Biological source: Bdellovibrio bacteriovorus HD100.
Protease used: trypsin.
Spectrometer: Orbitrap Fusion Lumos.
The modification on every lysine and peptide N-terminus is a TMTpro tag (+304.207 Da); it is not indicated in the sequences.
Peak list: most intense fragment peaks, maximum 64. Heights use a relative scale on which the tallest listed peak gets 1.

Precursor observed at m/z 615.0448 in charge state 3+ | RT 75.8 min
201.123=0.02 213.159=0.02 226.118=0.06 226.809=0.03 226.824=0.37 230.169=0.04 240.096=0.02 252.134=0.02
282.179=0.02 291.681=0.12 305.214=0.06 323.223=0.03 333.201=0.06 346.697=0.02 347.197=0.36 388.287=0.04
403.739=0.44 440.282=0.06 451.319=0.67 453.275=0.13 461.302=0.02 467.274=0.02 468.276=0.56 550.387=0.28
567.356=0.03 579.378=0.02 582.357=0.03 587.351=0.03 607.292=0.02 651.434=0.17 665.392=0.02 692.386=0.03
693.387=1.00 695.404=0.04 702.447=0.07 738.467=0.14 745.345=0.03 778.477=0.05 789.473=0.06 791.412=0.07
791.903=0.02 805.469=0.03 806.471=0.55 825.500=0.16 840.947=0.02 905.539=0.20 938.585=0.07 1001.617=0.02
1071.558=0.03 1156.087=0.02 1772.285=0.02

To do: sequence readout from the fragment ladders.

Precursor m/z = 615.0448, charge = 3+, neutral mass = 1842.113 Da.

Series: y; read from: C-terminus; start: water plus a proton (19.018):
y1 451.319: +432.301 = K(+304.21)
y2 550.387: +99.068 = V
y3 651.434: +101.047 = T
y4 738.467: +87.033 = S
y5 825.500: +87.033 = S
y6 938.585: +113.085 = L/I
Intact peptide (MH+) less the final y ion: 904.53 = a stretch of undetermined residues

b ladder, read from the N-terminal end, beginning with a proton (1.007):
b1 468.276: +467.269 = Y with the terminal +304.21
b3 693.387: +225.111 = a gap, perhaps P + Q
b4 806.471: +113.084 = L/I
b5 905.539: +99.068 = V

So far the sequence reads Y[gap 225.111]LVLSSTVK, with masses in place of the unread parts. L stands for leucine or isoleucine, which have the same mass.

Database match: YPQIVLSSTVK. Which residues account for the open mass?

The gap of 225.111 is PQ, calculated 225.111.
Calculated mass 1842.111 Da; observed 1842.113 Da.

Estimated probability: 0.99
Peak annotations:
693.39,b3
451.32,y1
468.28,b1
806.47,b4
550.39,y2
905.54,b5
651.43,y3
825.50,y5
738.47,y4
938.59,y6
226.12,PQ internal
305.21,whole tag
440.28,a1
778.48,a4
567.36,y8-NH3^2
201.12,LS internal
665.39,a3
213.16,IV internal